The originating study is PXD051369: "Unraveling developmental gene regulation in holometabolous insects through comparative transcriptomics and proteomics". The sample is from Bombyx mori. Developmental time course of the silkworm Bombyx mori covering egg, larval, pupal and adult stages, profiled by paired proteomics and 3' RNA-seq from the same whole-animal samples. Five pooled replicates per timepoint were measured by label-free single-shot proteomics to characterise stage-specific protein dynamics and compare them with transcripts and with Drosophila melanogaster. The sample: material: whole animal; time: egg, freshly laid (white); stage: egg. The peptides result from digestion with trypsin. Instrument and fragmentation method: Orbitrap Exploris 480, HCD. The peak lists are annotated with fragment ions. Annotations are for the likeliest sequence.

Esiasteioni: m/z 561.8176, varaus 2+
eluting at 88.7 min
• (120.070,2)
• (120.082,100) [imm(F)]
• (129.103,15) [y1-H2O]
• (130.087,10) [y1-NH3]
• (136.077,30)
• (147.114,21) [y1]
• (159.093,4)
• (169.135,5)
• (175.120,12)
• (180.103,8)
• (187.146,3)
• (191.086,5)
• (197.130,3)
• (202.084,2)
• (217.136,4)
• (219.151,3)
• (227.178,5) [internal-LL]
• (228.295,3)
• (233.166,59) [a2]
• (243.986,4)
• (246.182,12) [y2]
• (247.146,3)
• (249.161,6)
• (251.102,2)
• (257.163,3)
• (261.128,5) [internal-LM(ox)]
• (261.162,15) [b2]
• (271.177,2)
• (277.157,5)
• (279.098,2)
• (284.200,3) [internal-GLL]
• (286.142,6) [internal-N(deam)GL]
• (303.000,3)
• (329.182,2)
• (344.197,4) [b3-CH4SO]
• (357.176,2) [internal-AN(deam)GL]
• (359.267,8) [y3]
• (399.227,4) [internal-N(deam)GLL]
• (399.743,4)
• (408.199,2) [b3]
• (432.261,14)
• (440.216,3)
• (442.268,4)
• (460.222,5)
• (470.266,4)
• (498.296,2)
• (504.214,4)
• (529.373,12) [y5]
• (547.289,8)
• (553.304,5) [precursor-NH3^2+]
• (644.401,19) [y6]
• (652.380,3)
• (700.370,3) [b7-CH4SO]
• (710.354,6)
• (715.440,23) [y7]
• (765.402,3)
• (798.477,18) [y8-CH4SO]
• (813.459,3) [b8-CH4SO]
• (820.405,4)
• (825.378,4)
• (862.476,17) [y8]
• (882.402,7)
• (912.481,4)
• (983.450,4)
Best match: FLM(ox)AN(deam)GLLVK (secure, 99%)
Chemical formula: C52H87N11O14S; Precursor error: +4.6 ppm; Share of listed intensity explained: 65%; Backbone bonds with an ion: 7 of 9; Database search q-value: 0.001; Source protein: Rab GDP dissociation inhibitor (101738804, A0A8R2ANU0); Location: 79-88; Precursor neutral mass: 1121.621 Da; Stretches of unproven order: F1-L2, G6-L7